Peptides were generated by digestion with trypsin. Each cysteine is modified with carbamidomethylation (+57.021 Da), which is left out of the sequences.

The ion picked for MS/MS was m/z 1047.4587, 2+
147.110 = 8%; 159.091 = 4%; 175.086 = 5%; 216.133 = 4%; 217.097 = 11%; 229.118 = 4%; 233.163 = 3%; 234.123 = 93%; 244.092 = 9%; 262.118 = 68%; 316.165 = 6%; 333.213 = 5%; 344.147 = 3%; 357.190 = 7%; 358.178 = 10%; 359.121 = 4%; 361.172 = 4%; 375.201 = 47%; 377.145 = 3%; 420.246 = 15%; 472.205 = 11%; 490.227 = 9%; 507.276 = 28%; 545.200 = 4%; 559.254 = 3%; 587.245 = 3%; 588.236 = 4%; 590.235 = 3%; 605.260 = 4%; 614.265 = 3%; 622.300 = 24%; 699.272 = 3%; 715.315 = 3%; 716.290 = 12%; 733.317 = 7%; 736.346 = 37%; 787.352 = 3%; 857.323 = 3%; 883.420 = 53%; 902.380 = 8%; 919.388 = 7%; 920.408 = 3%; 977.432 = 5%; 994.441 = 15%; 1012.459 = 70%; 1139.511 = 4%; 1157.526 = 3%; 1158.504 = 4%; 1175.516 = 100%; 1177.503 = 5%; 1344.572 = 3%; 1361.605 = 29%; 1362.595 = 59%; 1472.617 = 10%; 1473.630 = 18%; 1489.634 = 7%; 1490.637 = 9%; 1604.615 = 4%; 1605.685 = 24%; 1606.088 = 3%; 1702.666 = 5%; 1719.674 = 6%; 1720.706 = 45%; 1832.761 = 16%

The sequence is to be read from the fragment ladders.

From precursor m/z 1047.4587 and charge 2+, the neutral mass comes to 2092.903 Da.

y ladder, starting at 19.018 for water plus a proton, read from the C-terminus:
y1 147.110: +128.092 = K
y3 333.213: +186.103 = a gap consistent with S + V
y4 420.246: +87.033 = S
y5 507.276: +87.030 = S
y6 622.300: +115.024 = D
y7 736.346: +114.046 = N
y8 883.420: +147.074 = F
y9 1012.459: +129.039 = E
y10 1175.516: +163.057 = Y
y11 1361.605: +186.089 = W
Gap between the last y ion and the whole peptide (MH+): 732.31 = an unread stretch

b ladder from the N-terminus, baseline proton = 1.007:
b2 262.118: +261.111 = a gap consistent with F + N
b3 375.201: +113.083 = L/I
b4 490.227: +115.026 = D
b5 605.260: +115.033 = D
b6 733.317: +128.057 = Q
b7 919.388: +186.071 = W
b? 1472.617: +553.229 = an unread stretch

Result: {261.111}LDDQWYEFNDSS{186.103}K, incomplete where a mass is shown. Leu and Ile weigh the same, so both are written L.

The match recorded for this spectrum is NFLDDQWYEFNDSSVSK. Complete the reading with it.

- NF: calculated 261.111, observed 261.111
- VS: calculated 186.100, observed 186.103
Peptide mass: 2092.901 Da (calculated).

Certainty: very strong, 99%
Fragment matches: 147.11 is y1; 333.21 is y3; 420.25 is y4; 507.28 is y5; 622.30 is y6; 736.35 is y7; 883.42 is y8; 1012.46 is y9; 1175.52 is y10; 1361.61 is y11; 1489.63 is y12; 1832.76 is y15; 262.12 is b2; 375.20 is b3; 490.23 is b4; 605.26 is b5; 733.32 is b6; 919.39 is b7; 1472.62 is b11; 216.13 is y2-H2O; 994.44 is y9-H2O; 1157.53 is y10-H2O; 1158.50 is y10-NH3; 1344.57 is y11-NH3; 1702.67 is y14-NH3; 357.19 is b3-H2O; 358.18 is b3-NH3; 587.25 is b5-H2O; 588.24 is b5-NH3; 715.32 is b6-H2O; 716.29 is b6-NH3; 902.38 is b7-NH3; 234.12 is a2; 229.12 is int LD; 244.09 is int DQ; 344.15 is int LDD; 359.12 is int DDQ; 361.17 is int SSVS; 377.15 is int FND; 472.21 is int LDDQ; 545.20 is int DDQW; 159.09 is immonium W; 1490.64 is y12 iso1